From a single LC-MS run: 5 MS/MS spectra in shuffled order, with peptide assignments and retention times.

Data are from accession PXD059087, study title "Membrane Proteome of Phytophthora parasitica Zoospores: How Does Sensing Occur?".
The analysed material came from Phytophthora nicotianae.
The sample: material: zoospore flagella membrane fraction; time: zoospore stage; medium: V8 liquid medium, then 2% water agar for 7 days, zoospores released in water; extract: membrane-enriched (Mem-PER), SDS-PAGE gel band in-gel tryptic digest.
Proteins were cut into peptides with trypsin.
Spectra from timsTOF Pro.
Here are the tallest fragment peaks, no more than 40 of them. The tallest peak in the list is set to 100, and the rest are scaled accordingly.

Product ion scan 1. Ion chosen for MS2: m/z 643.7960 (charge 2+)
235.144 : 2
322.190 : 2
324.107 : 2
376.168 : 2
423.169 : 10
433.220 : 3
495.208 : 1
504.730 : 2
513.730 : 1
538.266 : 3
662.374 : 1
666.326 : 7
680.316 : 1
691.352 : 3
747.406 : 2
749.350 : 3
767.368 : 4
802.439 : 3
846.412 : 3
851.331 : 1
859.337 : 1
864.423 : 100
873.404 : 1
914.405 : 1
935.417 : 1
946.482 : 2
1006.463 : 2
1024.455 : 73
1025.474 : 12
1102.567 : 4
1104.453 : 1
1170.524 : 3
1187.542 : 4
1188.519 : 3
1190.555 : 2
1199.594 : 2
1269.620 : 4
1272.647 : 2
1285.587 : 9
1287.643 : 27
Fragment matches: 322.190 is y2+ +FR; 538.266 is y4+ +SE; 666.326 is y5+ +Q; 767.368 is y6+ +T; 864.423 is y7+ +P; 1024.455 is y8+ +C(+57.02); 423.169 is b3+ +VYC(+57.02); 433.220 is y3-H2O+; 749.350 is y6-H2O+; 846.412 is y7-H2O+; 235.144 is a2+
Match: VYC(+57.02)PTQSEFR - high
RT: 15.3 min

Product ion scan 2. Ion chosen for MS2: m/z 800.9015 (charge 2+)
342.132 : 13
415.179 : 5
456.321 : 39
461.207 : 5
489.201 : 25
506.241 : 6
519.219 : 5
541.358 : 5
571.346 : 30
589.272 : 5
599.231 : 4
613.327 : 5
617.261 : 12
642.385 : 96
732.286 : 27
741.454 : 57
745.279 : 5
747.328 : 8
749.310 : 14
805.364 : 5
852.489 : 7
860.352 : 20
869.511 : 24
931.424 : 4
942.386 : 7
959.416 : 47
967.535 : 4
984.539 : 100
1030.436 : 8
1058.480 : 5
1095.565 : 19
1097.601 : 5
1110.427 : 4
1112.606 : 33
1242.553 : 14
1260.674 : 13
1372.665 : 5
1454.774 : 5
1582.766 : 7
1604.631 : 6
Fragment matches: 456.321 is y4+; 571.346 is y5+ +D; 642.385 is y6+ +A; 741.454 is y7+ +V; 869.511 is y8+ +Q; 984.539 is y9+ +D; 1112.606 is y10+ +Q; 342.132 is b3+ +(-17.03)-QTE; 489.201 is b4+ +F; 617.261 is b5+ +Q; 732.286 is b6+ +D; 860.352 is b7+ +Q; 959.416 is b8+ +V; 852.489 is y8-NH3+; 1095.565 is y10-NH3+; 942.386 is b8-NH3+; 461.207 is a4+; 931.424 is a8+; 519.219 is FQDQ internal
Match: (-17.03)-QTEFQDQVADPLVK - high
RT: 33.4 min

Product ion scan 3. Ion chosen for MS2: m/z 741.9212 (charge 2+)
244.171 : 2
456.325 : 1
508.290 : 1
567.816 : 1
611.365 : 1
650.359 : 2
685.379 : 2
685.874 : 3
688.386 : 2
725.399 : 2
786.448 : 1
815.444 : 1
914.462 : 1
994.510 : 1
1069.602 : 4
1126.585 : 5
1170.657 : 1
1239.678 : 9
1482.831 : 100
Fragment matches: 244.171 is y2+ +PK; 456.325 is y4+ +VL; 1069.602 is y10+; 1170.657 is y11+ +T; 685.379 is y13++ +AQ; 815.444 is b8+; 1126.585 is b11+ +PDV; 1239.678 is b12+ +L; 1482.831 is prec+
Match: LAQTGSTRPDVLPK - high
RT: 12.8 min

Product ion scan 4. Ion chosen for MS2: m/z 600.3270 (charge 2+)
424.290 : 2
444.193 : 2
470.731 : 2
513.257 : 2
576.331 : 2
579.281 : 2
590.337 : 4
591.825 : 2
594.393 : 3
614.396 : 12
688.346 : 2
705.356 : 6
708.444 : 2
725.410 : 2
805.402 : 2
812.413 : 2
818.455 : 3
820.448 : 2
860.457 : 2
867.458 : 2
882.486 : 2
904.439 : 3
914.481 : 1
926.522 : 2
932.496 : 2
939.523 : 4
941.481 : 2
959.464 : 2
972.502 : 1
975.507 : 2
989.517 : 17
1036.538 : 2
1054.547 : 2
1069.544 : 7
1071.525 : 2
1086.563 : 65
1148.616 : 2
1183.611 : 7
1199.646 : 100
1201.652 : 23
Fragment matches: 590.337 is y4+; 705.356 is y5+ +D; 818.455 is y6+ +L; 932.496 is y7+ +N; 989.517 is y8+ +G; 1086.563 is y9+ +P; 688.346 is y5-NH3+; 914.481 is y7-H2O+; 972.502 is y8-NH3+; 1069.544 is y9-NH3+; 1036.538 is b9-NH3+; 591.825 is prec-NH3++
Match: LPGNLDKWEK - high
RT: 18.6 min

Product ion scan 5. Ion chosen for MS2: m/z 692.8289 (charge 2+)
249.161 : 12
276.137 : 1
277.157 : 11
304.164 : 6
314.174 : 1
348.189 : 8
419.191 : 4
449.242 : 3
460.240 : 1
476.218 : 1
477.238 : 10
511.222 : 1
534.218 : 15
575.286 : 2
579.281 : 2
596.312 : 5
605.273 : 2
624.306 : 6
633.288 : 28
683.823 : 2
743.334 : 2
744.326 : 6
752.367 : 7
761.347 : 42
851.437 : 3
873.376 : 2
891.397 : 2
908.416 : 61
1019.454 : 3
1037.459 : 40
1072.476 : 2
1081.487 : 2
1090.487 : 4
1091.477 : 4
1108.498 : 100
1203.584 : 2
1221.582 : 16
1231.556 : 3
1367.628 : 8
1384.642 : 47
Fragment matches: 304.164 is y2+ +ER; 419.191 is y3+ +D; 534.218 is y4+ +D; 633.288 is y5+ +V; 761.347 is y6+ +Q; 908.416 is y7+ +F; 1037.459 is y8+ +E; 1108.498 is y9+ +A; 1221.582 is y10+ +L; 277.157 is b2+ +YL; 477.238 is b4+ +AE; 624.306 is b5+ +F; 752.367 is b6+ +Q; 851.437 is b7+ +V; 1081.487 is b9+ +DD; 743.334 is y6-H2O+; 744.326 is y6-NH3+; 891.397 is y7-NH3+; 1019.454 is y8-H2O+; 1090.487 is y9-H2O+; 1091.477 is y9-NH3+; 249.161 is a2+; 449.242 is a4+; 596.312 is a5+; 683.823 is prec-H2O++; 1384.642 is prec+; 276.137 is FQ internal; 314.174 is LAE internal; 476.218 is AEFQ internal
Match: YLAEFQVDDER - high
RT: 25.1 min